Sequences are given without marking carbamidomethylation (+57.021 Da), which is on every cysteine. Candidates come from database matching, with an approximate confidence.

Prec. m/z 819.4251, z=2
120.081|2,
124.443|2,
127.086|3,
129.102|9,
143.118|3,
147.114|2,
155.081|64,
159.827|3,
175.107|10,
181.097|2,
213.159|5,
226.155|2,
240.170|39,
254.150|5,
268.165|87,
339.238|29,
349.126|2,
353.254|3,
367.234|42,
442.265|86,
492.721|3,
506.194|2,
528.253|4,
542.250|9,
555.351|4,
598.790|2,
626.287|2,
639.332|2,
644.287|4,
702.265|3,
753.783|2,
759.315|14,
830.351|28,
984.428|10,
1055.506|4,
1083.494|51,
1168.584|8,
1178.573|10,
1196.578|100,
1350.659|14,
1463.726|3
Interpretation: KEGEEADAPGVIPGIVG, probability 0.99
Modifications: none; Calculated monoisotopic mass: 1636.8308 Da; Precursor error: +2.9 ppm; Bonds covered: 8 of 16; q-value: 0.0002; Organism: Homo sapiens; Precursor neutral mass: 1636.836 Da; Cleavage: one end was not made by the enzyme; Stretches of unproven order: K1-A6, P9-G10, P13-G14, V16-G17
Assignments:
* 127.086 = int(PG-CO)
* 155.081 = int(PG)
* 175.107 = y2
* 213.159 = int(VI)
* 254.150 = int(PGV)
* 268.165 = int(IPG)
* 367.234 = int(PGVI)
* 442.265 = y5
* 492.721 = b10++
* 542.250 = b11++
* 555.351 = y6
* 598.790 = b12++
* 644.287 = b6
* 759.315 = b7
* 830.351 = b8
* 984.428 = b10
* 1055.506 = a11
* 1083.494 = b11
* 1168.584 = a12
* 1178.573 = b12-H2O
* 1196.578 = b12
* 1350.659 = b14
* 1463.726 = b15

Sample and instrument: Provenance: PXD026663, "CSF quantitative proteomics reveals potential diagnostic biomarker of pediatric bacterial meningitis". The sample is from Homo sapiens. Label-free proteomics of cerebrospinal fluid from children with bacterial meningitis, viral meningitis and non-infected hospital controls. The aim is to find proteins that distinguish bacterial meningitis from the other groups as diagnostic biomarkers. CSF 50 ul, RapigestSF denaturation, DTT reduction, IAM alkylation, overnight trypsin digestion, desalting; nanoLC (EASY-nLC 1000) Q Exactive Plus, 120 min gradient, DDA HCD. Experimental condition: material: cerebrospinal fluid. Protein digestion was performed with trypsin. Multiply charged fragments may be listed at their singly charged m/z, since the data were charge-deconvoluted.